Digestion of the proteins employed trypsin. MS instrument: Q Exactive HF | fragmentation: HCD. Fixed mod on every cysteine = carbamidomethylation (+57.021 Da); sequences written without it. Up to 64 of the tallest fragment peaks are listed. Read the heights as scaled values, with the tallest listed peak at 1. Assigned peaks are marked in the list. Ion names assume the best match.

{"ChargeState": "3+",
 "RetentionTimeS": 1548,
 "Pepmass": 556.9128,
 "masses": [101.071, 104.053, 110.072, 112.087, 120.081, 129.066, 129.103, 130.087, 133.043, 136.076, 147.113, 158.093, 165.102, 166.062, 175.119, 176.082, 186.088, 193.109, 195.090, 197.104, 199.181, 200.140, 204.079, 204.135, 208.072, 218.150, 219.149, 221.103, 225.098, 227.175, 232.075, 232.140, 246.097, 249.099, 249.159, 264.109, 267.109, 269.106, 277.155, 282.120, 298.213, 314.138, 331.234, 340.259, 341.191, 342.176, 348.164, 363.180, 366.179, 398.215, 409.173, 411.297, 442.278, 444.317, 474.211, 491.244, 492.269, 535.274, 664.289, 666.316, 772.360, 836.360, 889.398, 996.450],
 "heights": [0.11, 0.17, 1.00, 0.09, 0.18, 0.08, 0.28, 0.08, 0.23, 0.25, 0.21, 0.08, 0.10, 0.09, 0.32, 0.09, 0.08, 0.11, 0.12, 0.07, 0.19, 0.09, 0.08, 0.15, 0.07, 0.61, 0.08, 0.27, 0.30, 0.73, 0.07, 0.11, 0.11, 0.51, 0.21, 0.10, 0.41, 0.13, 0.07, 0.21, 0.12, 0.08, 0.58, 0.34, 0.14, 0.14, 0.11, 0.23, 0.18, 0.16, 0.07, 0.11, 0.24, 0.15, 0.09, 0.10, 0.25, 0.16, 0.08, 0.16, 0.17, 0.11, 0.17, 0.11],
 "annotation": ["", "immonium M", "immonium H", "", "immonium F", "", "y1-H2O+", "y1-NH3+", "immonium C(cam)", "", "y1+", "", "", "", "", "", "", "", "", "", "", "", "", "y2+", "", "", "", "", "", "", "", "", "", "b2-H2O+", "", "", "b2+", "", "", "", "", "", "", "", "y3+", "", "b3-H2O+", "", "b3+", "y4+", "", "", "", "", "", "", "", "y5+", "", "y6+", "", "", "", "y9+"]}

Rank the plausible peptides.
EHVFCACVMHGHGK [99%]